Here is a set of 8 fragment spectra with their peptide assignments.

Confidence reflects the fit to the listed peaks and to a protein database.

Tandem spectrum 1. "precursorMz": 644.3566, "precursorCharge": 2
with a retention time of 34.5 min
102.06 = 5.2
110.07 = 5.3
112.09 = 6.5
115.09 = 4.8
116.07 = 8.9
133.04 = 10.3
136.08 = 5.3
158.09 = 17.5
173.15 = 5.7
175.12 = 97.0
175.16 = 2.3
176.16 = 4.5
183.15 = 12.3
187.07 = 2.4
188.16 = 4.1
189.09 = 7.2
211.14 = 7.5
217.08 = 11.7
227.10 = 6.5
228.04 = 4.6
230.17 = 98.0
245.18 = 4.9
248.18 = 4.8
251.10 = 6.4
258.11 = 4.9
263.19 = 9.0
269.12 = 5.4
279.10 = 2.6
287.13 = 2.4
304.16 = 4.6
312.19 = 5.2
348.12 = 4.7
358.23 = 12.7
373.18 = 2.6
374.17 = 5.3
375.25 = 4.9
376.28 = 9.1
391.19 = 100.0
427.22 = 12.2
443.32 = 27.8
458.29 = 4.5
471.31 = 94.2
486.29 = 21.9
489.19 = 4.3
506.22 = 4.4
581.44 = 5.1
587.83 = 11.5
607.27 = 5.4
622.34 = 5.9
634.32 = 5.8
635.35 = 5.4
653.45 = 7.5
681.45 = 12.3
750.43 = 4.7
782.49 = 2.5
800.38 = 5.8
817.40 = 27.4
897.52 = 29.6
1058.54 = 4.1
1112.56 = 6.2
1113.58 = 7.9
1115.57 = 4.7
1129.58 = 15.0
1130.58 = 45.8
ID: (+42.01)-AK(+229.16)PLTDSER
Certainty: secure
Peak annotations: 102.06 (Imm-E), 112.09 (Imm-R-17), 158.09 (y_1-17), 175.12 (y_1), 183.15 (internal PL-28), 189.09 (internal TD-28), 211.14 (internal PL), 217.08 (internal TD), 230.17 (tag ion), 287.13 (y_2-17), 304.16 (y_2), 312.19 (internal PLT), 373.18 (y_3-18), 374.17 (y_3-17), 391.19 (y_3), 427.22 (internal PLTD), 443.32 (a_2), 471.31 (b_2), 489.19 (y_4-17), 506.22 (y_4), 587.83 (y_8(2+)), 607.27 (y_5), 635.35 (p-18(2+)), 653.45 (a_4), 681.45 (b_4), 782.49 (b_5), 800.38 (y_7-17), 817.40 (y_7), 897.52 (b_6)

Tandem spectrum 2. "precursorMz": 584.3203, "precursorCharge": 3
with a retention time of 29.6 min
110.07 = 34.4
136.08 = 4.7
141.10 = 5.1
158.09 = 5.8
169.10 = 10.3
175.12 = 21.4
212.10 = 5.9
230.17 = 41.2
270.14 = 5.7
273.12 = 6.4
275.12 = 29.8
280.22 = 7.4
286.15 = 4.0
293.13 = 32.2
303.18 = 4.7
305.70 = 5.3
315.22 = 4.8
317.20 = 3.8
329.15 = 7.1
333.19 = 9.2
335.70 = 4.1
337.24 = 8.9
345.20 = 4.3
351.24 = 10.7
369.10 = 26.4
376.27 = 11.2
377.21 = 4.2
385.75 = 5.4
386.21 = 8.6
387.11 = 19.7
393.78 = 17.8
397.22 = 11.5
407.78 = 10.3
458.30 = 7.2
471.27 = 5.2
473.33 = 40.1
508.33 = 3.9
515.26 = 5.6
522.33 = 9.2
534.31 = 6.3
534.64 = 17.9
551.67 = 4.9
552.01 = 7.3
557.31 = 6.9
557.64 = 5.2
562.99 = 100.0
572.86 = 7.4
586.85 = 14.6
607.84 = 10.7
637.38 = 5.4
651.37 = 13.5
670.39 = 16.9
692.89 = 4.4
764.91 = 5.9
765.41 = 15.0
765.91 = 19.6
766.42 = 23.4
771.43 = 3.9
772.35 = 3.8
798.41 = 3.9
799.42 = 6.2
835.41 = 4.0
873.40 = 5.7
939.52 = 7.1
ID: (+229.16)-K(+229.16)NLTQEEM(+15.99)QR
Certainty: probable
Peak annotations: 158.09 (y_1-17), 175.12 (y_1), 230.17 (tag ion), 286.15 (y_2-17), 303.18 (y_2), 351.24 (b_2(2+)), 386.21 (y_3-64), 407.78 (b_3(2+)), 458.30 (b_4(2+)), 515.26 (y_4-64), 522.33 (b_5(2+)), 562.99 (p-64(3+)), 586.85 (b_6(2+)), 651.37 (b_7(2+)), 772.35 (y_6-64), 873.40 (y_7-64)

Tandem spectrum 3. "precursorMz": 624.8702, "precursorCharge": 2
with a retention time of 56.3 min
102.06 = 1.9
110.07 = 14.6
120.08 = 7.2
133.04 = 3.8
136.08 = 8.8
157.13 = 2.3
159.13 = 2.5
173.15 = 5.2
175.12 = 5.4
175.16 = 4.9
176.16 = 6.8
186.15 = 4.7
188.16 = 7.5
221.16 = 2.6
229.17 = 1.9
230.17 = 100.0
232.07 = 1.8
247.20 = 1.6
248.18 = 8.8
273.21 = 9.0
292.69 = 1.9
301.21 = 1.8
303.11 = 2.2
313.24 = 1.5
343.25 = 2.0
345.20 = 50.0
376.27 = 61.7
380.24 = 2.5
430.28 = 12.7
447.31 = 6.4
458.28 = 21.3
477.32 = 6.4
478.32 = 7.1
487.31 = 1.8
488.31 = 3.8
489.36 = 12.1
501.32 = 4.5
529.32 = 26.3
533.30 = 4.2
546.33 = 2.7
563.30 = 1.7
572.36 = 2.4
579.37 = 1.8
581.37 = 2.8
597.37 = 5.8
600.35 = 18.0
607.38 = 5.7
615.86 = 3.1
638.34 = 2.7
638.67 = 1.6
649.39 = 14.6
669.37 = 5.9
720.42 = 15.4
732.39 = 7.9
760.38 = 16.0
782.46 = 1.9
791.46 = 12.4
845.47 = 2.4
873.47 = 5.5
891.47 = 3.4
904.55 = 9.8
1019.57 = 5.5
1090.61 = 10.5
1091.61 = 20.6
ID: (+229.16)-DLAAC(+57.02)IK(+229.16)
Certainty: secure
Peak annotations: 133.04 (Imm-C(cam)), 230.17 (tag ion), 232.07 (internal AC(+57.02)), 303.11 (internal AAC(+57.02)), 345.20 (b_1), 376.27 (y_1), 430.28 (a_2), 458.28 (b_2), 489.36 (y_2), 501.32 (a_3), 529.32 (b_3), 572.36 (a_4), 600.35 (b_4), 615.86 (p-18(2+)), 649.39 (y_3), 720.42 (y_4), 732.39 (a_5), 760.38 (b_5), 791.46 (y_5), 845.47 (a_6), 873.47 (b_6), 904.55 (y_6)

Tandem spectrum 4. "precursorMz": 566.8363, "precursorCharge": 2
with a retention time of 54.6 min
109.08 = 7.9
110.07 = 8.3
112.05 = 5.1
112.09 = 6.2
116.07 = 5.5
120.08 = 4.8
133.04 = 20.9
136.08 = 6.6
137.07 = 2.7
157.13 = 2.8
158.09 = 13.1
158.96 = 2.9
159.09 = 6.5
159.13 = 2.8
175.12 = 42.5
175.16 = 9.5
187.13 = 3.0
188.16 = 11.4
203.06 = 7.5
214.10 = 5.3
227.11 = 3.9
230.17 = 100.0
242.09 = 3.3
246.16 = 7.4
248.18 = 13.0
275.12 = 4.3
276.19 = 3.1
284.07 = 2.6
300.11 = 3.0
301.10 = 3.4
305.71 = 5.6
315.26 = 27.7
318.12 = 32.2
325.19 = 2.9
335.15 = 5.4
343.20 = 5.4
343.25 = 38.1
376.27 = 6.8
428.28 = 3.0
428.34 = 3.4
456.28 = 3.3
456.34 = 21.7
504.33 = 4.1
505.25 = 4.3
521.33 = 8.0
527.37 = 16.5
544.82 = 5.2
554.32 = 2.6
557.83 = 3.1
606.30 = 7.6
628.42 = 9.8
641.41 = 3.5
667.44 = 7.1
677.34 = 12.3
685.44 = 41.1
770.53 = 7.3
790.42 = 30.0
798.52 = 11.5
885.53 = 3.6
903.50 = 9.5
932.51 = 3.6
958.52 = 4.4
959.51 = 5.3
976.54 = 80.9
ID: (+229.16)-ILATGIC(+57.02)R
Certainty: secure
Peak annotations: 112.09 (Imm-R-17), 133.04 (Imm-C(cam)), 158.09 (y_1-17), 175.12 (y_1), 230.17 (tag ion), 315.26 (a_1), 318.12 (y_2-17), 335.15 (y_2), 343.20 (internal LATG), 343.25 (b_1), 428.34 (a_2), 456.34 (b_2), 505.25 (y_4), 527.37 (b_3), 557.83 (p-18(2+)), 606.30 (y_5), 628.42 (b_4), 667.44 (b_5-18), 677.34 (y_6), 685.44 (b_5), 770.53 (a_6), 790.42 (y_7), 798.52 (b_6)

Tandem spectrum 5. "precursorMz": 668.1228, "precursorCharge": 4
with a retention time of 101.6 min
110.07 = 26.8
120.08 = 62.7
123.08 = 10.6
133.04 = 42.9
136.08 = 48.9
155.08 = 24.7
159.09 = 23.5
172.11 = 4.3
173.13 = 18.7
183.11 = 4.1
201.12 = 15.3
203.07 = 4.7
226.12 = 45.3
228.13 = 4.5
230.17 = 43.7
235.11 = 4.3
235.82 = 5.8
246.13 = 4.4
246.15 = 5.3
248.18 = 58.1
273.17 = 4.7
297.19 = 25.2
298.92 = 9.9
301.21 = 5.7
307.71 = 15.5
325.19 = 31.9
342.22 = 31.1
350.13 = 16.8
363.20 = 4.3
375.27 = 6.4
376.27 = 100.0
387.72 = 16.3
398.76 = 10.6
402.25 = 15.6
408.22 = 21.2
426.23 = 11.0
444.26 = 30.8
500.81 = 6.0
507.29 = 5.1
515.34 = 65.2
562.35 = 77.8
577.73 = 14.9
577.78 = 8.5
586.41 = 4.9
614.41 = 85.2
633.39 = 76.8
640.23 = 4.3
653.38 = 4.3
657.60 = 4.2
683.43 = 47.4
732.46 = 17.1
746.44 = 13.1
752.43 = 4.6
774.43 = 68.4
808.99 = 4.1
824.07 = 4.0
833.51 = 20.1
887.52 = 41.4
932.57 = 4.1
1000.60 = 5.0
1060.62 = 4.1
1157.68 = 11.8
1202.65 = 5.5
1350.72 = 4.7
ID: (+229.16)-ATLVC(+57.02)LISDFYPGAVTVAWK(+229.16)
Certainty: secure
Peak annotations: 120.08 (Imm-F), 133.04 (Imm-C(cam)), 136.08 (Imm-Y), 155.08 (internal PG), 159.09 (Imm-W), 173.13 (internal IS-28), 183.11 (internal IS-18), 201.12 (internal IS), 203.07 (internal SD), 226.12 (internal PGA), 228.13 (internal GAV), 230.17 (tag ion), 273.17 (y_2-17(2+)), 301.21 (b_1), 325.19 (internal PGAV), 350.13 (internal SDF), 376.27 (y_1), 402.25 (b_2), 426.23 (internal PGAVT), 515.34 (b_3), 562.35 (y_2), 586.41 (a_4), 614.41 (b_4), 633.39 (y_3), 732.46 (y_4), 746.44 (a_5), 774.43 (b_5), 833.51 (y_5), 887.52 (b_6), 932.57 (y_6), 1000.60 (b_7), 1060.62 (y_8), 1157.68 (y_9), 1202.65 (b_9)

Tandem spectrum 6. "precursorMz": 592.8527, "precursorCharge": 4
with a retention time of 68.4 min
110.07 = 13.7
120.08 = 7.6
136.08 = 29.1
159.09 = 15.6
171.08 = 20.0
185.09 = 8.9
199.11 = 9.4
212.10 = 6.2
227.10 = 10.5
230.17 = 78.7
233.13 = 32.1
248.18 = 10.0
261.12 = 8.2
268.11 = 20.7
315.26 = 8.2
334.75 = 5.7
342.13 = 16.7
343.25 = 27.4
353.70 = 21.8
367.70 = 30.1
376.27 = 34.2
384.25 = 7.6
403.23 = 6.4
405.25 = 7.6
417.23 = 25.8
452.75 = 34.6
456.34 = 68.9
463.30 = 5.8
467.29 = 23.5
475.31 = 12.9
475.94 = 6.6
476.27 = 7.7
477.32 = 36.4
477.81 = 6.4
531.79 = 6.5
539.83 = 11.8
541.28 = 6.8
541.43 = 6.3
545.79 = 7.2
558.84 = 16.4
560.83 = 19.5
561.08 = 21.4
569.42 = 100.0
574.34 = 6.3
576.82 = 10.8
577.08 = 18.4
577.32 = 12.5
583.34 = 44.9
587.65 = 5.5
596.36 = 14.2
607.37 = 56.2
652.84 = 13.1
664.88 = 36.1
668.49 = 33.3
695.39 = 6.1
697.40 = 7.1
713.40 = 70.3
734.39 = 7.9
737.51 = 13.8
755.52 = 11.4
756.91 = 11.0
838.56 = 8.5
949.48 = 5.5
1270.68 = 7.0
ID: (+229.16)-LLIVSTSPYSEK(+229.16)DTK(+229.16)
Certainty: secure
Peak annotations: 136.08 (Imm-Y), 185.09 (internal SP), 230.17 (tag ion), 233.13 (internal PY-28), 261.12 (internal PY), 315.26 (a_1), 343.25 (b_1), 376.27 (y_1), 456.34 (b_2), 475.31 (y_4(2+)), 475.94 (y_8(3+)), 476.27 (y_8(3+) M+1), 477.32 (y_2), 539.83 (y_5(2+)), 541.43 (a_3), 569.42 (b_3), 574.34 (y_3-18), 583.34 (y_6(2+)), 664.88 (y_7(2+)), 668.49 (b_4), 713.40 (y_8(2+)), 737.51 (b_5-18), 755.52 (b_5), 756.91 (y_9(2+)), 838.56 (b_6-18), 949.48 (internal PYSEK(+229.16)D)

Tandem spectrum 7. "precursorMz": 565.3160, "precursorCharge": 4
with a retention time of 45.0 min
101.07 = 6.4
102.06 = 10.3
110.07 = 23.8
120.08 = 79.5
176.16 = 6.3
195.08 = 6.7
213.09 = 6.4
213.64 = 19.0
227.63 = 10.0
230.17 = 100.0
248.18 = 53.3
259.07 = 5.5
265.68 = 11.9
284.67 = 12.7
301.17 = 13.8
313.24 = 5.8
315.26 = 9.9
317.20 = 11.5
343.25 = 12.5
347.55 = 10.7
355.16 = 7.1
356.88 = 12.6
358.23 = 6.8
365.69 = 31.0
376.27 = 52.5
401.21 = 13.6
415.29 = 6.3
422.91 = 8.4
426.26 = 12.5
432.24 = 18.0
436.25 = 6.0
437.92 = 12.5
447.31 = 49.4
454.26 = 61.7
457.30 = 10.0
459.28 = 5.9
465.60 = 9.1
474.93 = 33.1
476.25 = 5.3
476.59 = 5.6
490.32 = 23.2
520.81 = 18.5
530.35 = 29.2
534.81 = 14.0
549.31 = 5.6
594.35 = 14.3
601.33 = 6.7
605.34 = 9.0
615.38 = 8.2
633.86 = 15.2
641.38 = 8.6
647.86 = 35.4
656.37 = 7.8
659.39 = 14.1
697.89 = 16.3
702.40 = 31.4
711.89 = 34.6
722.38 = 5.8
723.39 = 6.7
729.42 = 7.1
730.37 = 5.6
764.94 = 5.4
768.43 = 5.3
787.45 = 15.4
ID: (+229.16)-SHFEANNGK(+229.16)LPDNK(+229.16)
Certainty: secure
Peak annotations: 102.06 (Imm-E), 110.07 (Imm-H), 120.08 (Imm-F), 227.63 (b_2(2+)), 230.17 (tag ion), 301.17 (b_3(2+)), 317.20 (b_1), 365.69 (b_4(2+)), 376.27 (y_1), 401.21 (b_5(2+)), 426.26 (a_2), 436.25 (b_2-18), 454.26 (b_2), 490.32 (y_2), 601.33 (b_3), 605.34 (y_3), 615.38 (y_7(2+)), 702.40 (y_4), 722.38 (b_9(2+)), 729.42 (y_9(2+)), 730.37 (b_4), 764.94 (y_10(2+))

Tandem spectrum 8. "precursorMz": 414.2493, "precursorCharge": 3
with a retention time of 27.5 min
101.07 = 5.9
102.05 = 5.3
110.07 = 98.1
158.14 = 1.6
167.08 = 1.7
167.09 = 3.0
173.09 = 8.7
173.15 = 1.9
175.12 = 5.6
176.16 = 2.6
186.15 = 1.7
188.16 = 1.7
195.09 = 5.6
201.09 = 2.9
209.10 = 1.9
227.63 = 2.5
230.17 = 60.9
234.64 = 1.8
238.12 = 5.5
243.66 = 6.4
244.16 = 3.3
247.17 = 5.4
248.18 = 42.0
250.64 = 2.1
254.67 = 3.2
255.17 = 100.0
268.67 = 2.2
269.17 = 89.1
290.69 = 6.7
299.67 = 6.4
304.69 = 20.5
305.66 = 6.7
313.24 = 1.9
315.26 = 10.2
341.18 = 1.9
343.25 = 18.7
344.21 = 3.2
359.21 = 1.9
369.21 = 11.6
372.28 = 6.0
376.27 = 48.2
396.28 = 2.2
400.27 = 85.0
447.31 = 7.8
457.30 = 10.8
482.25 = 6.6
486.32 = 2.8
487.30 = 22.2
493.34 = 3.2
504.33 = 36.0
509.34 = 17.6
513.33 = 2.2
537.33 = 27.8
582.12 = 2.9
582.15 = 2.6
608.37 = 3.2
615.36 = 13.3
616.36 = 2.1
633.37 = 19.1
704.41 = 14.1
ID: (+229.16)-LGHAEQK(+229.16)
Certainty: secure
Peak annotations: 101.07 (Imm-Q), 102.05 (Imm-E), 110.07 (Imm-H), 167.09 (internal GH-28), 173.09 (internal AE-28), 195.09 (internal GH), 201.09 (internal AE), 209.10 (internal HA), 230.17 (tag ion), 244.16 (y_2-17(2+)), 269.17 (b_3(2+)), 304.69 (b_4(2+)), 315.26 (a_1), 343.25 (b_1), 369.21 (b_5(2+)), 372.28 (a_2), 376.27 (y_1), 400.27 (b_2), 486.32 (y_2-18), 487.30 (y_2-17), 504.33 (y_2), 509.34 (a_3), 537.33 (b_3), 608.37 (b_4), 615.36 (y_3-18), 633.37 (y_3), 704.41 (y_4)

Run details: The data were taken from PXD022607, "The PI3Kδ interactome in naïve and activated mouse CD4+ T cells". This sample is of Mus musculus origin. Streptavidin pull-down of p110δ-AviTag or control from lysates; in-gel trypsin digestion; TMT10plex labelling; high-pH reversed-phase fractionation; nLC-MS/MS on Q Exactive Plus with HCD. The sample: material: CD4+ T cell blasts; extract: streptavidin affinity purification; mixed: p110δ-AviTag vs control pull-down, unstimulated vs TCR-stimulated. The proteins underwent trypsin digestion. Instrument: Q Exactive Plus (fragmentation by HCD).